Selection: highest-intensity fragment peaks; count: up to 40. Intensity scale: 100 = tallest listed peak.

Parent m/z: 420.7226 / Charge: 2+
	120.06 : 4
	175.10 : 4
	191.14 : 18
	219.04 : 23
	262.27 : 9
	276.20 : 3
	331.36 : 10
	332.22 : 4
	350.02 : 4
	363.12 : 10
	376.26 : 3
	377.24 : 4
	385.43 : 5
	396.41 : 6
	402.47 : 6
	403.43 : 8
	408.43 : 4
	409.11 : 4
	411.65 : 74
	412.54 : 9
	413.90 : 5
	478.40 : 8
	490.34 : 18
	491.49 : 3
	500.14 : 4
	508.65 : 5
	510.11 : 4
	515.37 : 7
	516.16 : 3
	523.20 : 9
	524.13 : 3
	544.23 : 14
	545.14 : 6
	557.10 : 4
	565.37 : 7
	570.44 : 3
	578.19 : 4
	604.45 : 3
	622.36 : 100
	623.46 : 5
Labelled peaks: 622.36 -> y6, 411.65 -> precursor-H2O++, 219.04 -> b2, 191.14 -> a2, 331.36 -> y3, 363.12 -> b4, 478.40 -> y4, 565.37 -> y5, 623.46 -> y6 isotope, 120.06 -> immonium F, 175.10 -> y1, 276.20 -> b3, 604.45 -> y6-H2O
Top candidate: AFGSFGVR
P(correct): 99%
Could also be: none
Modifications: none; Monoisotopic mass: 839.4290 Da

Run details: Organisms in this study: Bathymodiolus thermophilus and Bathymodiolus azoricus. Conditions of this sample: material: gill tissue. Digested with trypsin. Fragment masses are of low resolution, good to about 0.5 m/z.